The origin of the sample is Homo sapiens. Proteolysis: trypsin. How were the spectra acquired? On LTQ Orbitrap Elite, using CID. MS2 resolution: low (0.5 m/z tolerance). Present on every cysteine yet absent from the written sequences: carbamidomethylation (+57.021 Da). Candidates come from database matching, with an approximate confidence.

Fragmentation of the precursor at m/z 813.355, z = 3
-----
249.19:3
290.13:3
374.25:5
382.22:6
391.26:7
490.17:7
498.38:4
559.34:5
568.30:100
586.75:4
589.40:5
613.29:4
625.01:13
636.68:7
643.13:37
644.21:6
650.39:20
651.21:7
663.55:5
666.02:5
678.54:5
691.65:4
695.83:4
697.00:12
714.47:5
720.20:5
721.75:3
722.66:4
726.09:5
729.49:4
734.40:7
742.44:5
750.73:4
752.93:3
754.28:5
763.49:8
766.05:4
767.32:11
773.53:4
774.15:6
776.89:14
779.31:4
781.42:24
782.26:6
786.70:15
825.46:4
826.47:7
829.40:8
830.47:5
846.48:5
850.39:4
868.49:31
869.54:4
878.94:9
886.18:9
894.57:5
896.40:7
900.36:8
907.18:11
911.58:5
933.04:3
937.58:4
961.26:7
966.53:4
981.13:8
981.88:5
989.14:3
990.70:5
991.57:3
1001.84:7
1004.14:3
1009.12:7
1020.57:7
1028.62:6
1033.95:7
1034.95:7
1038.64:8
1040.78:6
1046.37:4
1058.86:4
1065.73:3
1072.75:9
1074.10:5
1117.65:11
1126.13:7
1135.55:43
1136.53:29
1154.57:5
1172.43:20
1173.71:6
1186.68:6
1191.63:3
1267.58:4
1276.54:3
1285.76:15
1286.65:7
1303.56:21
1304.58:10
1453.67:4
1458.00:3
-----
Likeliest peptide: MYSVN[-17.0265]GYTFGSLPGLSMCAEDR
Reliability: more likely than not, 65%
Alternatives: nothing close
Observed mass: 2437.043 Da
Annotation: [(650.39, "y5"), (781.42, "y6 +M"), (868.49, "y7 +S"), (1038.64, "y9 +GL"), (1135.55, "y10 +P"), (568.30, "y10^2+"), (625.01, "y11^2+ +L"), (697.00, "y13^2+ +GS"), (1072.75, "y20^2+"), (382.22, "b3 +MYS"), (1303.56, "b12"), (763.49, "y6-H2O"), (850.39, "y7-H2O"), (1117.65, "y10-H2O"), (1285.76, "b12-H2O"), (643.13, "b12-H2O^2+"), (776.89, "b15-H2O^2+"), (886.18, "b17-H2O^2+"), (651.21, "y5 M+1"), (782.26, "y6 M+1"), (869.54, "y7 M+1"), (1136.53, "y10 M+1"), (1286.65, "b12-H2O M+1"), (1304.58, "b12 M+1")]